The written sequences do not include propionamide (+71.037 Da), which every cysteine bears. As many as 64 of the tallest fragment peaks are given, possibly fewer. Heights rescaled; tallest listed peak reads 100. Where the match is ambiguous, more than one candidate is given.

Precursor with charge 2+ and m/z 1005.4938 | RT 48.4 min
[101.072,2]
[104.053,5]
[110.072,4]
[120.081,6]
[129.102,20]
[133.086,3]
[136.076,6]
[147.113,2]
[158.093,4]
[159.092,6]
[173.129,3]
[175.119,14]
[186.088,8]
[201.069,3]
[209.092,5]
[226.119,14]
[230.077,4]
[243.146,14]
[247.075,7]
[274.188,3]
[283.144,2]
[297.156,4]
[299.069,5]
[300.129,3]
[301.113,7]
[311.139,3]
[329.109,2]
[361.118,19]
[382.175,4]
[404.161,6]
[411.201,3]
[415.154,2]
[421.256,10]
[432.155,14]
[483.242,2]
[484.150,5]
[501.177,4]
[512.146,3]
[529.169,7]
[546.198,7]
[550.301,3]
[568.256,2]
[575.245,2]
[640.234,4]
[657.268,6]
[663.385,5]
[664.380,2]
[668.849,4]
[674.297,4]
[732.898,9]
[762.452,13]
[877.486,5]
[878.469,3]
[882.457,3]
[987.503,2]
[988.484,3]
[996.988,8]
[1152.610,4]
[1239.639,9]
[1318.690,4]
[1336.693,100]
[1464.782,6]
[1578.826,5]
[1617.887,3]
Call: MDNANKPSFQDVLEFVR
Probability: 99%
PTMs: none
Elemental formula: C88H136N24O28S
Calculated mass: 2008.9677 Da
Mass error: +2.7 ppm
Intensity explained: 73%
Bonds covered: 14 of 16
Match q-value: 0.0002
Stretches of unproven order: M1-D2, F9-Q10
Peak identities:
- y11+, 1336.693
- b3+, 361.118
- int(NK), 243.146
- y1+, 175.119
- b4+, 432.155
- y6+, 762.452
- y3+, 421.256
- y12++, 732.898
- y10+, 1239.639
- int(NA), 186.088
- precursor-NH3++, 996.988
- b5+, 546.198
- int(DNA), 301.113
- b2+, 247.075
- b5-NH3+, 529.169
- imm(F), 120.081
- y12+, 1464.782
- a4+, 404.161
- b6-NH3+, 657.268
- imm(M), 104.053
- y5+, 663.385
- y7+, 877.486
- y13+, 1578.826
- int(DN), 230.077
- y1-NH3+, 158.093
- y9+, 1152.610
- y11++, 668.849
- b6+, 674.297
- y11-H2O+, 1318.690
- int(NAN), 300.129
- y4+, 550.301
- y15++, 882.457
- y2+, 274.188
- int(PSFQD), 575.245
- imm(Q), 101.072

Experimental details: For digestion, trypsin was used. Acquisition instrument: Q Exactive.